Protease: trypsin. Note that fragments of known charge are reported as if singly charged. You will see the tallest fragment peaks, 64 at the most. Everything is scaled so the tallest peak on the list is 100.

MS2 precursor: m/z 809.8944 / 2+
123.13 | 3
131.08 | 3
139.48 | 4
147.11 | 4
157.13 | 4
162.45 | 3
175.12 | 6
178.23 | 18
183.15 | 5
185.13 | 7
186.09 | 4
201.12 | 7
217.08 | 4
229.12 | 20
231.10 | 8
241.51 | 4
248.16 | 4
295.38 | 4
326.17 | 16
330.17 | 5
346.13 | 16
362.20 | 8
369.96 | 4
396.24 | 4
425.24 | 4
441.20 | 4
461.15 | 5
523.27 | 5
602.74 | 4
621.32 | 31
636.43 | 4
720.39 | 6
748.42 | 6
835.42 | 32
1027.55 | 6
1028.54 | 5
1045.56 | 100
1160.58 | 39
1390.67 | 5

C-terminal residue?
Lysine, symbol K.

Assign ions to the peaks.
147.11 (y1 +K) | 248.16 (y2 +T) | 362.20 (y3 +N) | 621.32 (y6 +STA) | 720.39 (y7 +V) | 835.42 (y8 +D) | 1045.56 (y10 +PI) | 523.27 (y10++) | 1160.58 (y11 +D) | 1390.67 (y13 +TE) | 229.12 (b2 +ID) | 330.17 (b3 +T) | 1027.55 (y10-H2O) | 1028.54 (y10-NH3) | 441.20 (b4-H2O) | 201.12 (a2) | 186.09 (internal AN) | 217.08 (internal DT) | 231.10 (internal TE) | 326.17 (internal DPI) | 346.13 (internal DTE) | 461.15 (internal DTED)

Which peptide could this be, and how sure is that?
IDTEDPIDVSTANTK (99%)

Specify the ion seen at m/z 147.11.
mz=147.11; ion=y1; description=the last residue (K), charge 1+